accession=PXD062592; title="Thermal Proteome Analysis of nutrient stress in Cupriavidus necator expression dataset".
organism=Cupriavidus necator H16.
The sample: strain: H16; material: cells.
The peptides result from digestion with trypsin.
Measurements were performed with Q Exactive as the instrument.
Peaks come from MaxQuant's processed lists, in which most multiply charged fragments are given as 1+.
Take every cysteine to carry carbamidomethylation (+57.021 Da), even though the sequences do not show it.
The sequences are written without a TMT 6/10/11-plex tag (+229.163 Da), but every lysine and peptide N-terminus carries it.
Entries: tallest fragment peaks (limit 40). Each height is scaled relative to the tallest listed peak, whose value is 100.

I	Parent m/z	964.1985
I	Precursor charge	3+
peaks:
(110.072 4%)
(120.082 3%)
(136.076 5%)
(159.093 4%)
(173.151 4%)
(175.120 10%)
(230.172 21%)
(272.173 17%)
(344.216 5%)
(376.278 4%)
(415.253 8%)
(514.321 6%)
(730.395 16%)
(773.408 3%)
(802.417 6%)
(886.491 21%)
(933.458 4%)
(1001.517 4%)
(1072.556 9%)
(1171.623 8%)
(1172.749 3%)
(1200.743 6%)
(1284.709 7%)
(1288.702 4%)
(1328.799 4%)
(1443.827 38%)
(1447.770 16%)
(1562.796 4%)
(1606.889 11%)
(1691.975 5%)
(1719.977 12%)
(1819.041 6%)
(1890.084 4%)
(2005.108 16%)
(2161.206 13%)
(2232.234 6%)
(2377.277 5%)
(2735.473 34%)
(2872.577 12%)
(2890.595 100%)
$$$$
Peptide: NAVTDLKQDYLVADINLAGWGR
ID confidence: firm
Elemental formula: C124[13C]8H210N32[15N]2O38
Monoisotopic mass: 2889.5754 Da
Share of listed intensity explained: 80%
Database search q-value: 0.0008
Taxon: Cupriavidus necator
Precursor neutral mass: 2889.574 Da
Residues whose order the peaks leave open: T4-D5, L6-K7, L17-G21
Matched peaks:
immonium Y: 136.076
immonium W: 159.093
y1: 175.120
cleaved tag: 230.172
b1: 344.216
b2: 415.253
b3: 514.321
b5: 730.395
y7: 773.408
y8: 886.491
y9: 1001.517
y10: 1072.556
y11: 1171.623
a7: 1172.749
b7: 1200.743
y12: 1284.709
b8: 1328.799
b9: 1443.827
y13: 1447.770
y14: 1562.796
b10: 1606.889
a11: 1691.975
b11: 1719.977
b12: 1819.041
b13: 1890.084
b14: 2005.108
y17: 2161.206
b16: 2232.234
y19: 2377.277
precursor: 2890.595